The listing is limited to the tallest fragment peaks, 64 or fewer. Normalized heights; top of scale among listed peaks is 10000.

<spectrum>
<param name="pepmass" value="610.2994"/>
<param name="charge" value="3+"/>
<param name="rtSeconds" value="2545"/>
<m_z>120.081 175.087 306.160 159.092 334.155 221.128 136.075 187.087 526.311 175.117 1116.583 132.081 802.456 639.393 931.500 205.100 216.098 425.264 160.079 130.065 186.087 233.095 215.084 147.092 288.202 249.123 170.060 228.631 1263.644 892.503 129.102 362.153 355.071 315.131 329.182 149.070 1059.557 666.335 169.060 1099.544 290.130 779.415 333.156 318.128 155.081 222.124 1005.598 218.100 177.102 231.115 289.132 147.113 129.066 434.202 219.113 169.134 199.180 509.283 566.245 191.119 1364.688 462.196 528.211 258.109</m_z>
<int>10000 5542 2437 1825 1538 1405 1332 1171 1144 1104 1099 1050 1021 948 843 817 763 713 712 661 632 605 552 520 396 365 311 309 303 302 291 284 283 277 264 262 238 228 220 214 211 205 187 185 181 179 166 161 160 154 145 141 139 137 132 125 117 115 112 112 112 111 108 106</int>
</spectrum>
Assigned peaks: imm F (120.08); imm Y (136.08); imm W (159.09); y1 (175.12); int(GQ) (186.09); int(MT-28) (205.10); int(MT-18) (215.08); int(TF-28) (221.13); int(TF-18) (231.12); int(MT) (233.10); int(TF) (249.12); int(QE) (258.11); y2 (288.20); int(WM-28) (290.13); a2 (306.16); int(GQE) (315.13); int(WM) (318.13); int(FGQ) (333.16); b2 (334.16); y3 (425.26); int(TFGQ) (434.20); int(FGQE) (462.20); y4-17 (509.28); y4 (526.31); b4 (566.25); y5 (639.39); y6 (802.46); y7 (931.50); y8 (1059.56); y9-17 (1099.54); y9 (1116.58); y10 (1263.64); y11 (1364.69)
Proposed peptide: FWMTFGQEYLTHLR
Assignment confidence: 99%
Modifications: none
Error: -0.2 ppm
Share of listed intensity explained: 67%
Backbone bonds with an ion: 12 of 13
Residues whose order the peaks leave open: F1-W2
Probably mixed in: SQILISAWFR (2+), giving b2 (216.10); b3 (329.18); y5 (666.34); y6 (779.42); y7 (892.50)

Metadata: The peptides result from digestion with trypsin. Setup: Q Exactive HF, HCD.